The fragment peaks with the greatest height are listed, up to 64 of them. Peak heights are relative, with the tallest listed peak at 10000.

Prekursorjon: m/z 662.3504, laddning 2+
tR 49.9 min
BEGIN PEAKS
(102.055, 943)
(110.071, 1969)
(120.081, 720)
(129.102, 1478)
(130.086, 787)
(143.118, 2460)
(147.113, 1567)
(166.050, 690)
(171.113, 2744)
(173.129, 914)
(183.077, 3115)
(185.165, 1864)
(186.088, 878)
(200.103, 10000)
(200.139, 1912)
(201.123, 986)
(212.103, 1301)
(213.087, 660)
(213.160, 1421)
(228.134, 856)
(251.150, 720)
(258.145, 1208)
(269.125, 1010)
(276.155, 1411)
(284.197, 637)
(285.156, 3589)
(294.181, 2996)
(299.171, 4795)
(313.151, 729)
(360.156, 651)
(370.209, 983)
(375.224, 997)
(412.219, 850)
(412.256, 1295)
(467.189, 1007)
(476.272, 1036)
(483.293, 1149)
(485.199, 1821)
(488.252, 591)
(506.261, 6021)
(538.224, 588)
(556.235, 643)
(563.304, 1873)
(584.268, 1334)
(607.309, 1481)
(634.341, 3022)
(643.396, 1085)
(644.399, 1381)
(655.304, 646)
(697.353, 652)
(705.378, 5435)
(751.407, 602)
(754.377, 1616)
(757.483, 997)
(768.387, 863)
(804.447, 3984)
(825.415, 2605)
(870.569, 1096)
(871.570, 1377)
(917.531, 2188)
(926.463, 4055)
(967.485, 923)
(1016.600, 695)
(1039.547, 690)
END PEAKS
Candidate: VANLTAFTPDFK [0.99]
Error: -0.6 ppm
Matched intensity: 35%
Peak assignments:
  120.081 F immonium
  129.102 y(1)-H2O
  130.086 y(1)-NH3
  143.118 a(2)
  147.113 y(1)
  171.113 b(2)
  285.156 b(3)
  294.181 y(2)
  299.171 internal-ANL
  360.156 internal-PDF
  488.252 y(4)-H2O
  506.261 y(4)
  607.309 y(5)
  754.377 y(6)
  825.415 y(7)
  926.463 y(8)
  1039.547 y(9)

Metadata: Digestion was done with trypsin. The experiment used HCD for fragmentation.